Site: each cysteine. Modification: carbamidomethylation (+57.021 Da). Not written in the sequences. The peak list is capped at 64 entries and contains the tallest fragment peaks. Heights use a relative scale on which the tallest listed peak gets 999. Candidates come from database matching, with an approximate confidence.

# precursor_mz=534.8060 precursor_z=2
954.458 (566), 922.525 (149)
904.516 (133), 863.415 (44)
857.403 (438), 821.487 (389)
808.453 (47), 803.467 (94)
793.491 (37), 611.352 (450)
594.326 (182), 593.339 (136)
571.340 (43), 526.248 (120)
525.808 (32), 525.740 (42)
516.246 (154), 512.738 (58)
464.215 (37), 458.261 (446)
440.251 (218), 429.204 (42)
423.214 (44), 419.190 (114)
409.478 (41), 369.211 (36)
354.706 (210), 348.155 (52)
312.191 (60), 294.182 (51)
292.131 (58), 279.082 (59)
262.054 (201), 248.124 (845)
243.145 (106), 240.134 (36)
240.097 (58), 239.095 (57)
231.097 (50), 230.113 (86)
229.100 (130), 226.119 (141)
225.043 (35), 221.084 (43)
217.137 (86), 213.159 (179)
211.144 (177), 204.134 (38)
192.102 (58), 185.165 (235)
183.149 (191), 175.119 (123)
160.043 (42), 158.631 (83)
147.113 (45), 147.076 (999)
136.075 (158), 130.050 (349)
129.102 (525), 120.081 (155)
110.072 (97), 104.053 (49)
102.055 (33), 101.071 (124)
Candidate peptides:
- KNPASLPLTQ - 99%
Monoisotopic mass: 1067.5975 Da
Matched intensity: 53%
Bonds covered: 6 of 9
From protein: Treacle protein (TCOF1, Q13428)
Precursor neutral mass: 1067.597 Da
Order not fixed by the main ion series: K1-N2, P3-S5
Peaks accounted for:
| m/z | ion |
|---|---|
| 101.071 | Q immonium |
| 130.050 | y1-NH3 |
| 147.076 | y1 |
| 183.149 | int(LP-CO) |
| 211.144 | int(LP) |
| 226.119 | b2-NH3 |
| 230.113 | y2-H2O |
| 231.097 | y2-NH3 |
| 243.145 | b2 |
| 248.124 | y2 |
| 294.182 | int(PLT-H2O) |
| 312.191 | int(PLT) |
| 354.706 | b7^2 |
| 369.211 | int(PASL) |
| 440.251 | y4-H2O |
| 458.261 | y4 |
| 571.340 | y5 |
| 593.339 | b6-H2O |
| 594.326 | b6-NH3 |
| 611.352 | b6 |
| 793.491 | a8 |
| 808.453 | y8-H2O |
| 821.487 | b8 |

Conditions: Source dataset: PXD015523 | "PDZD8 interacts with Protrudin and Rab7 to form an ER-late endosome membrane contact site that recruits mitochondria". Species sampled: Homo sapiens. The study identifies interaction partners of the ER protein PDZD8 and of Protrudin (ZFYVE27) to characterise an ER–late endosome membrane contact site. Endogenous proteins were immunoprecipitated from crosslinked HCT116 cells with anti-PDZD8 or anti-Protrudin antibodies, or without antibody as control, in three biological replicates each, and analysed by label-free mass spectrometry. The sample: strain: HCT116; material: cells; treatment: DSP crosslinking; extract: immunoprecipitation, on-bead tryptic digest. Digestion enzyme: trypsin. Instrument = Q Exactive Plus. Multiply charged fragments may be listed at their singly charged m/z, since the data were charge-deconvoluted.